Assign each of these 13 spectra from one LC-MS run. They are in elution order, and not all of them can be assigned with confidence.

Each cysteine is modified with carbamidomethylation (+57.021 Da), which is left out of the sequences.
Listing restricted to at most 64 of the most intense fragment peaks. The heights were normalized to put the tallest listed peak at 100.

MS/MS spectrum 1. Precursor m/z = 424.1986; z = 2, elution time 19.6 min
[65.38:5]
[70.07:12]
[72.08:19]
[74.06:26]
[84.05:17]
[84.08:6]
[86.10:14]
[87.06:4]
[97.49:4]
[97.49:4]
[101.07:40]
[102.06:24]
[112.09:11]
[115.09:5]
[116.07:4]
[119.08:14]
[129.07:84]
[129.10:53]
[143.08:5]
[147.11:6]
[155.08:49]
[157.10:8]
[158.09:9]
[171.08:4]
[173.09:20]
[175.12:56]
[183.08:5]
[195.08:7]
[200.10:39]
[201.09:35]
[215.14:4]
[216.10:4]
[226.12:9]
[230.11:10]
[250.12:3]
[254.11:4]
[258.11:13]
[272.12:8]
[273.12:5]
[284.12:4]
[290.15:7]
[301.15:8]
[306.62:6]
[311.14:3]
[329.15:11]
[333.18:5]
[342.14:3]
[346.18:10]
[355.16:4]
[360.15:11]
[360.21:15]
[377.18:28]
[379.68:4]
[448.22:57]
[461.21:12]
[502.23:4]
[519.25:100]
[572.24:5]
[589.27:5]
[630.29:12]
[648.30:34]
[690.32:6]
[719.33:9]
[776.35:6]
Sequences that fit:
1. AGAEAASDR (confidence 99%)
Peaks accounted for: E-H2O immonium = 84.05 | a2 = 101.07 | E immonium = 102.06 | R-NH3 immonium = 112.09 | internal AA-CO = 115.09 | b2 = 129.07 | internal AA = 143.08 | y1-NH3 = 158.09 | internal AE-CO = 173.09 | y1 = 175.12 | internal AE-H2O = 183.08 | b3 = 200.10 | internal AE = 201.09 | y4-NH3²⁺ = 216.10 | internal AAS = 230.11 | internal AEA-H2O = 254.11 | internal GAE = 258.11 | internal AEA = 272.12 | y2-NH3 = 273.12 | y2 = 290.15 | a4 = 301.15 | b4-H2O = 311.14 | b4 = 329.15 | y3-NH3 = 360.15 | y3 = 377.18 | y8-H2O²⁺ = 379.68 | y4 = 448.22 | y5-NH3 = 502.23 | y5 = 519.25 | y6-H2O = 630.29 | y6 = 648.30 | y7 = 719.33 | y8 = 776.35

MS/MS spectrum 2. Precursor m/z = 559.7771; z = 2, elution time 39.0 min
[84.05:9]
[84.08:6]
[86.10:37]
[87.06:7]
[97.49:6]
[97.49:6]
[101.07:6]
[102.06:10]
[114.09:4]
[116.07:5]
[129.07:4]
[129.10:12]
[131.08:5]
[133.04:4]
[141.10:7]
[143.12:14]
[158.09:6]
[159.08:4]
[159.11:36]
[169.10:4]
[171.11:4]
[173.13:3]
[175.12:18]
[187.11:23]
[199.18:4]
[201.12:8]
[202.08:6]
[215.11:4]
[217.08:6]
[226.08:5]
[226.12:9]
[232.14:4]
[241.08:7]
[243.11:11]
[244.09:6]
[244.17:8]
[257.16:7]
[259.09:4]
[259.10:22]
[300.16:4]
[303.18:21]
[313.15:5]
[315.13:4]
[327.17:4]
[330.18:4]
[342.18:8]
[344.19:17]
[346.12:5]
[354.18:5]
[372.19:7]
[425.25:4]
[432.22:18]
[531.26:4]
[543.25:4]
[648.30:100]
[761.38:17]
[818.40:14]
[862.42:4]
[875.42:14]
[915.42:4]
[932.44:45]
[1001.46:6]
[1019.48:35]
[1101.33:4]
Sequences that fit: none found

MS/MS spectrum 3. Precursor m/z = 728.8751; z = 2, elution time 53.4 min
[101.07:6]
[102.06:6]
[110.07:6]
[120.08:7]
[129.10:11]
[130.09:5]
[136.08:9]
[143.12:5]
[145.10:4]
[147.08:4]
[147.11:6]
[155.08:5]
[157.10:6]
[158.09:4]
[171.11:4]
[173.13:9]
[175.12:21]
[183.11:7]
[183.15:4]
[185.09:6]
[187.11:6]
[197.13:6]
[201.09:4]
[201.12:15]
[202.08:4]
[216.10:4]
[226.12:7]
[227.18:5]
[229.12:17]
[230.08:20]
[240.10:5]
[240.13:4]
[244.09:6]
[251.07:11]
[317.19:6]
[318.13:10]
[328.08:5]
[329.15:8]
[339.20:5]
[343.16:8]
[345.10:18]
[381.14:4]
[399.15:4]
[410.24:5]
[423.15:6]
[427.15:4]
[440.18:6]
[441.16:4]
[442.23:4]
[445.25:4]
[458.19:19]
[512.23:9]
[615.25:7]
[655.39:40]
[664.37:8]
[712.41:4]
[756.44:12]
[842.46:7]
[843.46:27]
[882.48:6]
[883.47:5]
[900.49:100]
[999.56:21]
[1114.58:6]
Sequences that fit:
1. LN(+0.98)NDVGSTPIQAAR (confidence 98%)
Peaks accounted for: Q immonium = 101.07 | internal VG-CO = 129.10 | internal VG = 157.10 | y1-NH3 = 158.09 | y1 = 175.12 | a2 = 201.12 | internal N(+0.98)N-CO = 202.08 | b2 = 229.12 | internal N(+0.98)N = 230.08 | y3 = 317.19 | internal NDV = 329.15 | internal PIQ = 339.20 | b3 = 343.16 | internal N(+0.98)ND = 345.10 | internal PIQA = 410.24 | b4-H2O = 440.18 | b4-NH3 = 441.16 | y9-NH3²⁺ = 442.23 | y4 = 445.25 | b4 = 458.19 | y6 = 655.39 | y7 = 756.44 | y8 = 843.46 | y9-H2O = 882.48 | y9-NH3 = 883.47 | y9 = 900.49 | y10 = 999.56 | y11 = 1114.58

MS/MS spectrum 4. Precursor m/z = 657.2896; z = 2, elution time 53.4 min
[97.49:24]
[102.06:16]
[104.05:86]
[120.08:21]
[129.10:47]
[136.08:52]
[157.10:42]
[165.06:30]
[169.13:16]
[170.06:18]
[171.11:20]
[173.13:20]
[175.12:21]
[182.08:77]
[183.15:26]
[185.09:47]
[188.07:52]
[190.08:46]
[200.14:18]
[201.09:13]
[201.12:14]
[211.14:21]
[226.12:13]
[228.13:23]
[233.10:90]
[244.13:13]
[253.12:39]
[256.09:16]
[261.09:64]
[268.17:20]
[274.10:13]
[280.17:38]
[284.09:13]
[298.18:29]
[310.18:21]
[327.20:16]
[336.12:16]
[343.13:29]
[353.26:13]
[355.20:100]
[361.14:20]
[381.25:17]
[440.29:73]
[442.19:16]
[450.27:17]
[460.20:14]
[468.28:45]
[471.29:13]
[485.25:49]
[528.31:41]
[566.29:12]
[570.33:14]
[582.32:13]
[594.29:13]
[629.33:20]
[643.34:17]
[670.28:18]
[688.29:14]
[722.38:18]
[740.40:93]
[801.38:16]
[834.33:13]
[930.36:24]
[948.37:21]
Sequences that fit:
1. MEGDASDKNIAY (confidence 80%)
2. another sequence or form (confidence 20%)
Peaks accounted for: E immonium = 102.06 | M immonium = 104.05 | Y immonium = 136.08 | y1 = 182.08 | a2 = 233.10 | y2 = 253.12 | internal DAS-H2O = 256.09 | b2 = 261.09 | internal DAS = 274.10 | b8 = 834.33 | b9-H2O = 930.36 | b9 = 948.37

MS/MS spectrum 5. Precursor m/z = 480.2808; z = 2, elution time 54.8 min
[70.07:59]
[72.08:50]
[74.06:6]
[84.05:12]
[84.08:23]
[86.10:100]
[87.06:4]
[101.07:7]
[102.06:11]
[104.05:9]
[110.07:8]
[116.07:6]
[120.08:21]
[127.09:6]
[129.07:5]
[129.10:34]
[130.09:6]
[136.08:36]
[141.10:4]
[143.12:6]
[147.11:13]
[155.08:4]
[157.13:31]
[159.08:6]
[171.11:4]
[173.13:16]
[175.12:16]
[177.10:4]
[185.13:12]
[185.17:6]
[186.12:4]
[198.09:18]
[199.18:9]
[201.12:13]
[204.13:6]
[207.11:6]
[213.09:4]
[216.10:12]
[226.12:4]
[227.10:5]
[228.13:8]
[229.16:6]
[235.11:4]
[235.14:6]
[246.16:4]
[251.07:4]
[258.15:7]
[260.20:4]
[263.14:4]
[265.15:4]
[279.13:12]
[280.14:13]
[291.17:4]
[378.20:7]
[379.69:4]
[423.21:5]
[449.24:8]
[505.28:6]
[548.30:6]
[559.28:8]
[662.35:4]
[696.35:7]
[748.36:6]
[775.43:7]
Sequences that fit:
1. AILNVASSGK (confidence 99%)
Peaks accounted for: V immonium = 72.08 | K-NH3 immonium = 84.08 | L/I immonium = 86.10 | N immonium = 87.06 | y1-H2O = 129.10 | y1-NH3 = 130.09 | y1 = 147.11 | a2 = 157.13 | b2 = 185.13 | y2-H2O = 186.12 | y2 = 204.13 | internal VAS = 258.15 | y3 = 291.17 | y4 = 378.20 | y5 = 449.24 | y6 = 548.30 | y7 = 662.35 | y8 = 775.43

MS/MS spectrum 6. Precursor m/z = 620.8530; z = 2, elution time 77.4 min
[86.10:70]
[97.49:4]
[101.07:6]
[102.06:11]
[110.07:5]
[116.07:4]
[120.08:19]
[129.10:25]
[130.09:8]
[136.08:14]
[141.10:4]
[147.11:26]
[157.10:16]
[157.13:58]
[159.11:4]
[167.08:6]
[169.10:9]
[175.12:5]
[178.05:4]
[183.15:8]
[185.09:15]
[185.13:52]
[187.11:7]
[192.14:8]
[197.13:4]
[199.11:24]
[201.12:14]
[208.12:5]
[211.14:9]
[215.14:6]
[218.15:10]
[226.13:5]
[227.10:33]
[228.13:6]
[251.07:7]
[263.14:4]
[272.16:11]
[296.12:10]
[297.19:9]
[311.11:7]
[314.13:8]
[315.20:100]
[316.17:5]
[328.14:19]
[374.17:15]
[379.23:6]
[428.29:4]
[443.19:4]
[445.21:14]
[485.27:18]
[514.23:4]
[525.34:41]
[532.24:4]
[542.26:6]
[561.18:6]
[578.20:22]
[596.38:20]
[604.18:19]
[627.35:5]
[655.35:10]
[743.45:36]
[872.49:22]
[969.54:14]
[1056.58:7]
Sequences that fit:
1. ALSPEFAPLPAK (confidence 99%)
Peaks accounted for: L/I immonium = 86.10 | E immonium = 102.06 | F immonium = 120.08 | y1-H2O = 129.10 | y1-NH3 = 130.09 | internal AP-CO = 141.10 | y1 = 147.11 | internal SP-CO = 157.10 | a2 = 157.13 | internal SP-H2O = 167.08 | internal AP = 169.10 | internal PL-CO = 183.15 | internal SP = 185.09 | b2 = 185.13 | internal PE-CO = 199.11 | y2-NH3 = 201.12 | internal PL = 211.14 | y2 = 218.15 | internal PE = 227.10 | b3 = 272.16 | internal SPE-H2O = 296.12 | y3-H2O = 297.19 | internal SPE = 314.13 | y3 = 315.20 | internal FAP = 316.17 | internal PEF = 374.17 | internal APLP = 379.23 | y4 = 428.29 | internal PEFA = 445.21 | y9²⁺ = 485.27 | y5 = 525.34 | internal PEFAP = 542.26 | y6 = 596.38 | internal PEFAPL = 655.35 | y7 = 743.45 | y8 = 872.49 | y9 = 969.54 | y10 = 1056.58

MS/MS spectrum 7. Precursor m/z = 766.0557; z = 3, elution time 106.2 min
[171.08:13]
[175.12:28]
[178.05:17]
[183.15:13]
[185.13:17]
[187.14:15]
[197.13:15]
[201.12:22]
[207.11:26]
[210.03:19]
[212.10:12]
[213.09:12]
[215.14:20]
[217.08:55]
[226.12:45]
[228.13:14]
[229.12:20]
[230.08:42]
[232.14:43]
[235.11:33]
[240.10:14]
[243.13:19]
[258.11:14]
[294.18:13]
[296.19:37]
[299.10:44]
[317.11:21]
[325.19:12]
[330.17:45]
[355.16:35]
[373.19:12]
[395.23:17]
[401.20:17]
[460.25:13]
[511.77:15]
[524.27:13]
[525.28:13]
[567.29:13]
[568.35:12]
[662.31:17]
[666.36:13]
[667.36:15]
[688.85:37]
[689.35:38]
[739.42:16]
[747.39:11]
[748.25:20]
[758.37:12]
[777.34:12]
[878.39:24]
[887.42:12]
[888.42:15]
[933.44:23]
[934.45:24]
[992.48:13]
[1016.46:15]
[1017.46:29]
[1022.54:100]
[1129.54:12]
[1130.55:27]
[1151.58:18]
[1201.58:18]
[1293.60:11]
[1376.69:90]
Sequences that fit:
1. DNSLGVSFVPEEPGEHQISVR (confidence 90%)
Peaks accounted for: y1 = 175.12 | b2 = 230.08 | b3-H2O = 299.10 | b3 = 317.11 | y9²⁺ = 511.77 | y10-H2O²⁺ = 567.29 | y6 = 739.42 | y9 = 1022.54 | y10 = 1151.58

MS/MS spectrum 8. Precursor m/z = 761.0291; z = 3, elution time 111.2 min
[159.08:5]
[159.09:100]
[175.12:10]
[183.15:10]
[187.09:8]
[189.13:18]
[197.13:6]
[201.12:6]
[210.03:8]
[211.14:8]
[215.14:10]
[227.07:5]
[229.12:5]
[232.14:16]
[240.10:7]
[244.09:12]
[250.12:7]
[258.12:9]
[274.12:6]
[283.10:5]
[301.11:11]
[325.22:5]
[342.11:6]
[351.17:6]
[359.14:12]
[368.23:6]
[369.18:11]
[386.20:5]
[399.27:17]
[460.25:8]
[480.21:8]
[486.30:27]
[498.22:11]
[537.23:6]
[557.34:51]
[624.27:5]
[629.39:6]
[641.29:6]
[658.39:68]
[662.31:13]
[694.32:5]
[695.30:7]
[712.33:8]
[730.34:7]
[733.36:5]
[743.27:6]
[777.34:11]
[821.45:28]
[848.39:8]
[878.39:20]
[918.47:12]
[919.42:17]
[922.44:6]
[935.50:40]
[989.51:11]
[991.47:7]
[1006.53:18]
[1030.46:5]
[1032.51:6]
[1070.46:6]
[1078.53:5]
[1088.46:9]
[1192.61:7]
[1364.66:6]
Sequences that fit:
1. QDGLTGSAWGDWSLYTASPLR (confidence 70%)
2. another sequence or form (confidence 30%)
Peaks accounted for: W immonium = 159.09 | y1 = 175.12 | b2-NH3 = 227.07 | b2 = 244.09 | b3-H2O = 283.10 | b3 = 301.11 | internal WGD = 359.14 | y3-NH3 = 368.23 | b5-NH3 = 498.22 | b7-H2O = 641.29 | b8-H2O = 712.33 | b8 = 730.34 | b11-H2O = 1070.46 | b11 = 1088.46

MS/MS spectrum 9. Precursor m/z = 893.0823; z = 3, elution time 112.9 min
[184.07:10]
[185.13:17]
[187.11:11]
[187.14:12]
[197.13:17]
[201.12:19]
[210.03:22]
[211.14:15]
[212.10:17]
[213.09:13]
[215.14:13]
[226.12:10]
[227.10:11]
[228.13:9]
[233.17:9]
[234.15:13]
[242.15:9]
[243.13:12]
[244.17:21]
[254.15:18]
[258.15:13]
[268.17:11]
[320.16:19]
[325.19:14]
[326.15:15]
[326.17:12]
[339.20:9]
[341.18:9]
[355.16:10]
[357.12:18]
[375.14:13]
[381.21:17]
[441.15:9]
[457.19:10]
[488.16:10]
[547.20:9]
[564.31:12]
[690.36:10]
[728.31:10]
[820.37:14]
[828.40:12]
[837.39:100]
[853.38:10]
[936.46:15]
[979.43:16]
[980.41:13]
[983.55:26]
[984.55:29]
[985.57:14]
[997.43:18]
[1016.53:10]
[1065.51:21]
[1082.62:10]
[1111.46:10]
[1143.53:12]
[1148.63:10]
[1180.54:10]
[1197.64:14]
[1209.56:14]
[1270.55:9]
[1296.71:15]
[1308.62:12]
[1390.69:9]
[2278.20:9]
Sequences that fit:
1. ATVM(+15.99)DVYNSMAAVVDGTVPNNMFSK (confidence 90%)
Peaks accounted for: y2 = 234.15 | internal AAV = 242.15 | a3 = 244.17 | b3-H2O = 254.15 | internal GTV = 258.15 | internal PNN = 326.15 | y3 = 381.21 | internal PNNM = 457.19 | y7-NH3 = 820.37 | y7 = 837.39 | y8 = 936.46 | b9-H2O = 979.43 | b9-NH3 = 980.41 | b9 = 997.43 | b10-NH3 = 1111.46 | y11 = 1209.56 | b12 = 1270.55 | y12 = 1308.62

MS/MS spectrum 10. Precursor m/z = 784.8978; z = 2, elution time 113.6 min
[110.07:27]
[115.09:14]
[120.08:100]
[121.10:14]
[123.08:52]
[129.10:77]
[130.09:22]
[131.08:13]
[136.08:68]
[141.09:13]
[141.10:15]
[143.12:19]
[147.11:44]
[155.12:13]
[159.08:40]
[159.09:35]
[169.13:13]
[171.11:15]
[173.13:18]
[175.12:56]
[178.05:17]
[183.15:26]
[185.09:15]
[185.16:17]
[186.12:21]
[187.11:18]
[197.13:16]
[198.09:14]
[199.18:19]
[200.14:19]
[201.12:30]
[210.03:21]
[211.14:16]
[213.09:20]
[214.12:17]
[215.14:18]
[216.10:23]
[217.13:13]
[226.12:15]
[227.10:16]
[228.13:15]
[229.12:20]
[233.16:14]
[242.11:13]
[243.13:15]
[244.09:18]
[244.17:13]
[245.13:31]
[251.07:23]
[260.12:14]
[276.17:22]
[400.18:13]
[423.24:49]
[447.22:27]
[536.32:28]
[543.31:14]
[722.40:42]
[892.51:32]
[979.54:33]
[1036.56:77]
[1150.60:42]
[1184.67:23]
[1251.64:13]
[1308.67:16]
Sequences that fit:
1. TGTGTNGSGLWIFTR isolated at M+1 (confidence 99%)
Peaks accounted for: F immonium = 120.08 | a2 = 131.08 | b2 = 159.08 | W immonium = 159.09 | y1 = 175.12 | internal GTG-H2O = 198.09 | internal GTG = 216.10 | b3-H2O = 242.11 | b3 = 260.12 | y2 = 276.17 | b5-H2O = 400.18 | y3 = 423.24 | y4 = 536.32 | y5 = 722.40 | y7 = 892.51 | y8 = 979.54 | y9 = 1036.56 | y10 = 1150.60 | y11 = 1251.64 | y12 = 1308.67

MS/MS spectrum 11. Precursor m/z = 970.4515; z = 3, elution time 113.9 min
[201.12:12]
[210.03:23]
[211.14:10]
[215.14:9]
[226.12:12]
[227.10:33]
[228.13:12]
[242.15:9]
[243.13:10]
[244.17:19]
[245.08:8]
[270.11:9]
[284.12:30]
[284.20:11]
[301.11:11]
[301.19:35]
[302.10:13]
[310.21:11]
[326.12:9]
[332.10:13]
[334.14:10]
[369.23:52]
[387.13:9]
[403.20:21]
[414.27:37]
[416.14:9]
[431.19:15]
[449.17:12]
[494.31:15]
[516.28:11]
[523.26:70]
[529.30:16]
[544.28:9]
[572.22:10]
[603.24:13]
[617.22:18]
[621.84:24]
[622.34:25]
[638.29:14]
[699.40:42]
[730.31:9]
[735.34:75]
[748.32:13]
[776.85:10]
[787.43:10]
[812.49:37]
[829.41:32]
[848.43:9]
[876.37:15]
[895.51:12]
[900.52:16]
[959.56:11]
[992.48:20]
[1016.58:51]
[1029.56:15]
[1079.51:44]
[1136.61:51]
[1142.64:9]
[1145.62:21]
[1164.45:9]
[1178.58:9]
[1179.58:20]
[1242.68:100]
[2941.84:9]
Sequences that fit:
1. FGEDGEIQDGDMDTGVPEGFLGLDIGPK isolated at M+1 (confidence 99%)
Peaks accounted for: y2 = 244.17 | internal PEG = 284.12 | internal LGL = 284.20 | internal QDG = 301.11 | y3 = 301.19 | internal GED = 302.10 | b3 = 334.14 | y4 = 414.27 | internal QDGD = 416.14 | internal PEGF = 431.19 | b4 = 449.17 | y5 = 529.30 | internal PEGFL = 544.28 | b6-H2O = 617.22 | y12²⁺ = 621.84 | y12²⁺ isotope = 622.34 | y7 = 699.40 | b7-H2O = 730.31 | b7 = 748.32 | y8 = 812.49 | b8 = 876.37 | y9 = 959.56 | y10 = 1016.58 | y11 = 1145.62 | y12 = 1242.68

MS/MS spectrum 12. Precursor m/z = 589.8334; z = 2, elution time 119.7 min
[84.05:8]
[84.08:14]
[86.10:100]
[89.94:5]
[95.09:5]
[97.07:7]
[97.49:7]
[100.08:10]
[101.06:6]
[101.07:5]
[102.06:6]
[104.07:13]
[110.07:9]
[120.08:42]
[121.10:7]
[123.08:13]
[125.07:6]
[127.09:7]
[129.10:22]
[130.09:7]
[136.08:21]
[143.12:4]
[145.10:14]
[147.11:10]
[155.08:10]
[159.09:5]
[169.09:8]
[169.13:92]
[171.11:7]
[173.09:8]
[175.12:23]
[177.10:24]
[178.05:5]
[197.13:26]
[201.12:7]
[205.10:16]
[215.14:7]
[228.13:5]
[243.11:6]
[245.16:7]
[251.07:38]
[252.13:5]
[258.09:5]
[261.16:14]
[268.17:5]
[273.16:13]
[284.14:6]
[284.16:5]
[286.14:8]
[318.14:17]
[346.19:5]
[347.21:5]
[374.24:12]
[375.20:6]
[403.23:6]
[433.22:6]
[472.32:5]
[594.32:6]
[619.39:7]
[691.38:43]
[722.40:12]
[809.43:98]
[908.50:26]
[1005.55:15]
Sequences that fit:
1. GFLGLPGYLGGK (confidence 99%)
Peaks accounted for: K-NH3 immonium = 84.08 | L/I immonium = 86.10 | F immonium = 120.08 | y1-H2O = 129.10 | y1-NH3 = 130.09 | Y immonium = 136.08 | y1 = 147.11 | a2 = 177.10 | b2 = 205.10 | internal LGG = 228.13 | y3 = 261.16 | internal GLP = 268.17 | internal PGY = 318.14 | y7²⁺ = 346.19 | a4 = 347.21 | y4 = 374.24 | b4 = 375.20 | y6 = 594.32 | y7 = 691.38

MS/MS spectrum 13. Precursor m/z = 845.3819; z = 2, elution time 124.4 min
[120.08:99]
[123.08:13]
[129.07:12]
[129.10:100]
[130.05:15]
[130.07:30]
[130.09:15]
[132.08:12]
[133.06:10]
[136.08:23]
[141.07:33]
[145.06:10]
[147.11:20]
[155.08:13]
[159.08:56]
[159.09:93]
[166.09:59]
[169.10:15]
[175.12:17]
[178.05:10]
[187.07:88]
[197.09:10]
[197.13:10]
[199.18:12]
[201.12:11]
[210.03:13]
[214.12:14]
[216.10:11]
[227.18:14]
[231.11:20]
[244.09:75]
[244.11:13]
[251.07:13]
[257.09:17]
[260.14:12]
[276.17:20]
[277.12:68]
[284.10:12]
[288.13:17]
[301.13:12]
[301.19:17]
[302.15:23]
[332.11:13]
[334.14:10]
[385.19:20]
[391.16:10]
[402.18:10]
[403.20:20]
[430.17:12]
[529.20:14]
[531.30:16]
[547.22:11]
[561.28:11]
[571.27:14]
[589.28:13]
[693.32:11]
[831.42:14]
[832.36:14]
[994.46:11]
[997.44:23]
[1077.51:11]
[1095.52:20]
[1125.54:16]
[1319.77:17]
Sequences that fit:
1. GEGSSFKPGFTWGGEF (confidence 90%)
Peaks accounted for: F immonium = 120.08 | internal GS = 145.06 | internal PG = 155.08 | a2 = 159.08 | W immonium = 159.09 | y1 = 166.09 | b2 = 187.07 | a3 = 216.10 | b3 = 244.09 | internal WG = 244.11 | internal TW-CO = 260.14 | internal FK = 276.17 | y2-H2O = 277.12 | internal TW = 288.13 | internal WGG = 301.13 | internal PGF = 302.15 | y3-H2O = 334.14 | y4-H2O = 391.16 | internal TWGG = 402.18 | internal PGFT = 403.20 | internal WGGE = 430.17 | b6-H2O = 547.22 | internal PGFTW = 589.28 | b7 = 693.32 | b10 = 994.46 | y9 = 997.44 | b11-H2O = 1077.51 | b11 = 1095.52 | y10 = 1125.54

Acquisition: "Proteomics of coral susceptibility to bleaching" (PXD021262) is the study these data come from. Coral tissue and skeleton crushed, sonicated in 6 M urea, reduced (TCEP), alkylated (IAA), trypsin digested, C18 desalted with PRTC standard; 90 min 5–35% acetonitrile gradient on 40 cm C18 column, Q Exactive HF, DDA. Sample details: organism: Montipora capitata; material: coral tissue and skeletal matrix. Proteolysis: trypsin. Which fragmentation method? HCD.